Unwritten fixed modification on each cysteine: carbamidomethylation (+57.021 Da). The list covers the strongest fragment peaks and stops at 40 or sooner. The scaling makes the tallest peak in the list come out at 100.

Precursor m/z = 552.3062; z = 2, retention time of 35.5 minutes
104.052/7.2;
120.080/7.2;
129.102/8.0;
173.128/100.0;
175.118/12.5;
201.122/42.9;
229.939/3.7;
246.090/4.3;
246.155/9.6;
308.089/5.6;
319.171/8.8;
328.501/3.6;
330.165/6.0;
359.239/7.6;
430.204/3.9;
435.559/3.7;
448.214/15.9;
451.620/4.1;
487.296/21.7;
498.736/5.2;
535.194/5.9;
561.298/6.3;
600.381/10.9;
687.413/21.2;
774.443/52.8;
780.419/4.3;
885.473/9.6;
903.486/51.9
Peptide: SLESSLQLAR
Assignment confidence: 0.99
PTMs: none | Calculated monoisotopic mass: 1102.5982 Da | Precursor mass error: -0.4 ppm | Intensity explained: 78% | Cleavages seen: 8 of 9 | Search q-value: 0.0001 | Precursor neutral mass: 1102.598 Da | Order not shown by the fragments: S1-L2
Interpreted peaks: 173.128 a2 | 774.443 y7 | 903.486 y8 | 201.122 b2 | 487.296 y4 | 687.413 y6 | 175.118 y1 | 600.381 y5 | 246.155 y2 | 885.473 y8-H2O | 359.239 y3 | 330.165 b3

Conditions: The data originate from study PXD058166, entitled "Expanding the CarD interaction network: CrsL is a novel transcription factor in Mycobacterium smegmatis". Sample: Mycolicibacterium smegmatis. The sample: material: cells; genotype: ApeB-FLAG; treatment: anhydrotetracycline induction; dose: 10 ng/mL anhydrotetracycline; time: stationary phase (24 h); medium: Middlebrook 7H9 with 0.2% glycerol and 0.05% Tween 80; extract: anti-FLAG immunoprecipitation eluate. Peptides were produced with trypsin as the protease. Instrument: Orbitrap Fusion Lumos (fragmentation by HCD).